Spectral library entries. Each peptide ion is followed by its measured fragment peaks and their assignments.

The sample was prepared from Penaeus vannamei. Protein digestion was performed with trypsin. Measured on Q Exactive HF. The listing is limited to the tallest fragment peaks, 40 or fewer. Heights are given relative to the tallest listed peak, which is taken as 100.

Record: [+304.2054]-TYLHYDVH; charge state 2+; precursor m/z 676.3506
110.071 15 imm(H)
141.093 5
143.101 5
145.099 7
147.109 5
156.076 17 y_1
159.104 3
163.110 4
175.119 11
201.182 12
203.183 6
205.190 4
219.192 7
221.194 5
245.124 3
255.145 5 y_2
262.150 100
304.227 3
305.208 7
377.177 8
390.296 3
404.279 4
410.238 3 b_4^2
418.292 18
451.315 5
487.318 3
505.322 5
549.281 8 b_6^2
569.320 3 b_2
574.351 3
576.365 8
592.357 6
682.403 6 b_3
759.398 4
760.419 3
846.434 3
933.463 10
1046.543 16
1089.605 9
1097.539 4 b_6
Chance of being right: 98%